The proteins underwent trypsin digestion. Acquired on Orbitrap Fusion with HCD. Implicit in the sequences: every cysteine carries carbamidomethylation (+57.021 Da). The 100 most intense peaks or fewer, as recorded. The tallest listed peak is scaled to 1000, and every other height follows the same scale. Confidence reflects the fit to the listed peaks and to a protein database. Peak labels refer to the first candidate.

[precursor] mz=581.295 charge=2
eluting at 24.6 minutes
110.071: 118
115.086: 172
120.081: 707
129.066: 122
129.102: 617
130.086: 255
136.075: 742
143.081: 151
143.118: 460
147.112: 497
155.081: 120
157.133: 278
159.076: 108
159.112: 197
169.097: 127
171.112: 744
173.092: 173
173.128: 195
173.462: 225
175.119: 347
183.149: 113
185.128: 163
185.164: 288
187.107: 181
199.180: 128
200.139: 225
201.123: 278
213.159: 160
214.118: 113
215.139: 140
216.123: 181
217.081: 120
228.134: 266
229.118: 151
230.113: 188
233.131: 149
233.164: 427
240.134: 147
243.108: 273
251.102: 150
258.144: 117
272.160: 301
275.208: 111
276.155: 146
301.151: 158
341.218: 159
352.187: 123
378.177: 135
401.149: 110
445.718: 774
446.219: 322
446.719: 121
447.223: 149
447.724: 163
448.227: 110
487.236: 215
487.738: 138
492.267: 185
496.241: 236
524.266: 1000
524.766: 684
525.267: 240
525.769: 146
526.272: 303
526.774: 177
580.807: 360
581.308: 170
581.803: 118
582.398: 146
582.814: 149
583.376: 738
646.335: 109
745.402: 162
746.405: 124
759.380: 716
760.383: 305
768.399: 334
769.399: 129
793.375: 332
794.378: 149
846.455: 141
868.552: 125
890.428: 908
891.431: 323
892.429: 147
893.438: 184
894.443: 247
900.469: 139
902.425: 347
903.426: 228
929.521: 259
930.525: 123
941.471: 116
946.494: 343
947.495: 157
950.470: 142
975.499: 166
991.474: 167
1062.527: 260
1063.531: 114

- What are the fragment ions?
  147.112 y1 +K
276.155 y2 +E
793.375 y7
890.428 y8 +P
445.718 y8++
991.474 y9 +T
496.241 y9++
171.112 b2 +VA
272.160 b3 +T
129.102 y1-H2O
130.086 y1-NH3
258.144 y2-H2O
487.236 y9-H2O++
143.118 a2
401.149 int. PGMD
446.219 y8++ isotope
446.719 y8++ 2nd isotope
487.738 y9-H2O++ isotope
794.378 y7 isotope
891.431 y8 isotope
892.429 y8 2nd isotope

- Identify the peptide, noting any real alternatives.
  VATPGMDTIEK (0.99)